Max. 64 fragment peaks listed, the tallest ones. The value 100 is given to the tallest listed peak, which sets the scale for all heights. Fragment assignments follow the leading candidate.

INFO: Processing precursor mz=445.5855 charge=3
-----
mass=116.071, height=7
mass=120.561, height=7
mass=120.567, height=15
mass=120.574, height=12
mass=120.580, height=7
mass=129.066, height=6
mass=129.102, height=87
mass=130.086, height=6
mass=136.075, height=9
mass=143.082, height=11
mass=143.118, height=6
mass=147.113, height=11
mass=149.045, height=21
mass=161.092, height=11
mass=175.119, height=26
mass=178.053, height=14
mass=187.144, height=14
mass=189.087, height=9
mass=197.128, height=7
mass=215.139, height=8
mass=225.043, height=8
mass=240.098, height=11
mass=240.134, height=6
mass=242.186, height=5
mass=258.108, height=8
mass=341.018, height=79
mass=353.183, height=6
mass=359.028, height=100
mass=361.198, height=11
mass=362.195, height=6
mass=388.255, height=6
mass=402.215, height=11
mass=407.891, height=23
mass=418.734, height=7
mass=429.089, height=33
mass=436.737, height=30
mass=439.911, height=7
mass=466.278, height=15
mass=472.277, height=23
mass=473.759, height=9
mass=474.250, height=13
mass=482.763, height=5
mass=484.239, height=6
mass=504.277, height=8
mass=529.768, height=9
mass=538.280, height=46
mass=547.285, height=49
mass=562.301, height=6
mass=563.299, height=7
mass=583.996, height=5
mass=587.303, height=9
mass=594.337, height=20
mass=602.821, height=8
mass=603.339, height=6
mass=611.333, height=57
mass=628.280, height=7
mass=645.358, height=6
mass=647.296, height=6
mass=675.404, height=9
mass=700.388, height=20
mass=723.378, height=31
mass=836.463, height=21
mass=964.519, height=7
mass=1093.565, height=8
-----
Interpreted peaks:
611.333,y9^2
547.285,y8^2
538.280,y8-H2O^2
723.378,y5
175.119,y1
407.891,y9^3
836.463,y6
594.337,y4
466.278,y3
474.250,y7-NH3^2
136.075,imm(Y)
473.759,y7-H2O^2
1093.565,y8
602.821,y9-NH3^2
439.911,precursor-NH3^3
964.519,y7
418.734,y6^2
362.195,y5^2
242.186,b2
482.763,y7^2
Best hit: IKQ[+0.9840]QIEQYKR (strong)
Formula: C59H99N17O18; Monoisotopic mass: 1333.7354 Da; Precursor mass error: -0.5 ppm; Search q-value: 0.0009; Protein match: Chromosome condensation protein dpy-27 (dpy-27, P48996); Protein positions: 892-901

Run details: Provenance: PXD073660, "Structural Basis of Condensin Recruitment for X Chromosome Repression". Taxonomy: Caenorhabditis elegans. Sample conditions: treatment: BS3 cross-linking; dose: 0.5 mM BS3; extract: in-gel trypsin digest of cross-linked bands. The proteins were cleaved with trypsin. Acquisition was done on Orbitrap Ascend.